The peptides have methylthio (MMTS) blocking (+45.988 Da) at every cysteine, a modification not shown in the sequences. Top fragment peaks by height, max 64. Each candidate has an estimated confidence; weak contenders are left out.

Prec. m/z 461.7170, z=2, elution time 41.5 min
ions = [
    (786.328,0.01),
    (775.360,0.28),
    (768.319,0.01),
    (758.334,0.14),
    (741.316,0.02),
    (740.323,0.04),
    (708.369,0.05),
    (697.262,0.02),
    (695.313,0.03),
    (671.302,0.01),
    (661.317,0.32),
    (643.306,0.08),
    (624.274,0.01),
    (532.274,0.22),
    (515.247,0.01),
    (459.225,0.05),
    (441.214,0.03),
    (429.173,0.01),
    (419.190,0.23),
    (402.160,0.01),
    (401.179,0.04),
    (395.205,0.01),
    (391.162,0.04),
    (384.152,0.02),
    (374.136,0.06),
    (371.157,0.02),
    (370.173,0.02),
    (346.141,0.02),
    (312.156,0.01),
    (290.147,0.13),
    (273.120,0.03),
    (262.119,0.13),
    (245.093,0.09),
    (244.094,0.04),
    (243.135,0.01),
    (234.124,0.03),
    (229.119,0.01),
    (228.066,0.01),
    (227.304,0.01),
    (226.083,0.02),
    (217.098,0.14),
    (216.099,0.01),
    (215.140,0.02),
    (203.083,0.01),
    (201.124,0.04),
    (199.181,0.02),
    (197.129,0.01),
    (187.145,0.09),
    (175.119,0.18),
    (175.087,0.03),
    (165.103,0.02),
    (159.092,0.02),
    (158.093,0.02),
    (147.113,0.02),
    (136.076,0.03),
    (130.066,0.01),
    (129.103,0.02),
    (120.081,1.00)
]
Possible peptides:
1. FNELEDR | 0.99
Elemental formula: C39H59N11O15
Calculated monoisotopic mass: 921.4192 Da
Backbone bonds with an ion: 6 of 6
Neutral mass: 921.419 Da
Matched peaks: imm. F 120.08, y5 661.32, y6 775.36, y3 419.19, y4 532.27, y1 175.12, y6-NH3 758.33, y2 290.15, b2 262.12, b2-NH3 245.09, y5-H2O 643.31, b3-NH3 374.14, b3 391.16, NE internal 244.09, y3-H2O 401.18, a2 234.12, y2-NH3 273.12, EL-CO internal 215.14, y1-NH3 158.09, NE-H2O internal 226.08, NE-CO internal 216.10, y3-NH3 402.16, y4-NH3 515.25, EL internal 243.14

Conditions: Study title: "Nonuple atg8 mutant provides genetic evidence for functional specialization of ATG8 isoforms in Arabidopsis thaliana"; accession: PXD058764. Sample: Arabidopsis thaliana. Peptides were generated by digestion with trypsin. MS2 spectra: HCD, acquired on Orbitrap Exploris 480.